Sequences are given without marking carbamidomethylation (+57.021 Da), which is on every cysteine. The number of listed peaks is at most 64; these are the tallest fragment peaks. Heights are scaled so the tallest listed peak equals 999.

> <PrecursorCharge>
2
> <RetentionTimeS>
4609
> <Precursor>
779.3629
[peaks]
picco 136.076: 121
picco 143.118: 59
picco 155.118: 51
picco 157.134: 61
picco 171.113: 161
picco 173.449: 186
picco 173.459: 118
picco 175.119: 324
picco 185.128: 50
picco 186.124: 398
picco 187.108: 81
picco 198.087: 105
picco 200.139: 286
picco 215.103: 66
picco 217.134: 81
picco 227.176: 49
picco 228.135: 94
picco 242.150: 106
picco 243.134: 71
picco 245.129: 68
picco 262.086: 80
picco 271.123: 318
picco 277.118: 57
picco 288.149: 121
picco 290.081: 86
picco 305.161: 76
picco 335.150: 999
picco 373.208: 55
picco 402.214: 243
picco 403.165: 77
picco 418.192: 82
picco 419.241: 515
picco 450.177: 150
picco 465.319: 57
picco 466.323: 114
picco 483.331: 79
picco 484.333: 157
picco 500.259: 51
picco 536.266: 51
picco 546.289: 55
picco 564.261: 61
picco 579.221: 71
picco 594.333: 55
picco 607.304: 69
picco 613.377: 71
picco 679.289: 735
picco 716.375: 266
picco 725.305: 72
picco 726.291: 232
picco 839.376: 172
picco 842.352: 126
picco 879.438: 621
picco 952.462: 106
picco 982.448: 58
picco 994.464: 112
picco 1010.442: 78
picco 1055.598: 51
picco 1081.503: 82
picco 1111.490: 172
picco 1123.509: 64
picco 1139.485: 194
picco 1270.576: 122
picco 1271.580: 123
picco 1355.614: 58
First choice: MRFEDYPAEPFR
Certainty: confident
Alternatives: none
Modified residues: none
Formula: C71H100N18O20S
Calculated mass: 1556.7082 Da
Cleavages seen: 8 of 11
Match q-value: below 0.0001
Protein match: Tyrosine phenol-lyase (tpl, Q8RHM6)
Position in protein: 1-12
Taxon: Fusobacterium nucleatum
Precursor neutral mass: 1556.711 Da
Marked peaks: 136.076 immonium Y; 175.119 y1; 217.134 int. PF-28; 245.129 int. PF; 271.123 b2-17; 277.118 int. FE; 288.149 b2; 305.161 y2-17; 402.214 y3-17; 418.192 b3-17; 419.241 y3; 536.266 a4; 564.261 b4; 679.289 b5; 716.375 y6; 842.352 b6; 879.438 y7; 982.448 a8; 994.464 y8; 1010.442 b8; 1111.490 a9; 1123.509 y9; 1139.485 b9; 1270.576 y10; 1271.580 y10 13C

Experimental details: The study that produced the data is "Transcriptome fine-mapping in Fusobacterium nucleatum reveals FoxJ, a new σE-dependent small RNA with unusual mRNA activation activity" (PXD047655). Organism: Fusobacterium nucleatum subsp. nucleatum ATCC 23726. Recorded for this sample: strain: ATCC 23726; material: cells; genome: NZ_CP028109.1. Protein digestion was performed with trypsin. Precursors were fragmented using HCD; instrument: Orbitrap Fusion.